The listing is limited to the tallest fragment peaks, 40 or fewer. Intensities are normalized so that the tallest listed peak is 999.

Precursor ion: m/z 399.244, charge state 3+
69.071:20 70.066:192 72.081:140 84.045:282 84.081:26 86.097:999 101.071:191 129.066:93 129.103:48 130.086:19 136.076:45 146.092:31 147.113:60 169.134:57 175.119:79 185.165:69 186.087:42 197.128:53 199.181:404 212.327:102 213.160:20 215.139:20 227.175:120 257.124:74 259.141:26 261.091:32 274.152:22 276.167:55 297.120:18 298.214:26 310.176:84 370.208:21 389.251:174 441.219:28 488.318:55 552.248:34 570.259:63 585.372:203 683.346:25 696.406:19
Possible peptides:
- LIAGQQPVITR [99%]
Modifications: none; Molecular formula: C53H94N16O15; Bonds covered: 7 of 10; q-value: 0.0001; Source protein: Large ribosomal subunit protein uL5 (rplE, A0A3F3HBK9); Location: 60-70; Organism: Fructobacillus tropaeoli; Order not shown by the fragments: G4-Q6
Peaks accounted for:
175.119 → y1
276.167 → y2
389.251 → y3
488.318 → y4
585.372 → y5
227.175 → b2
298.214 → b3
259.141 → y2-NH3
696.406 → y6-NH3
199.181 → a2
129.066 → internal AG
169.134 → internal PV-CO
185.165 → internal VI-CO
186.087 → internal GQ
197.128 → internal PV
213.160 → internal VI
215.139 → internal IT
257.124 → internal QQ
370.208 → internal IAGQ
70.066 → imm P
72.081 → imm V
84.045 → imm Q-NH3
86.097 → imm L/I
101.071 → imm Q

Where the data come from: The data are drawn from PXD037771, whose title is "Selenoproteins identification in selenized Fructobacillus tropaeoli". Organism(s): Fructobacillus tropaeoli. The study examines how the lactic acid bacterium Fructobacillus tropaeoli CRL 2034 makes selenoproteins. Cells were grown with 0 or 5 ppm selenium, and their cell-free extracts were separated by size-exclusion chromatography with selenium detection by ICP-MS. The main selenium peak was then digested and analysed by shotgun proteomics. Sample details: strain: CRL 2034; material: cell-free extract; medium: MRSf; time: 24 h growth; extract: size-exclusion chromatography selenium peak fraction, trypsin digest. Proteins were digested with trypsin. Instrument: Q Exactive HF; fragmentation: HCD.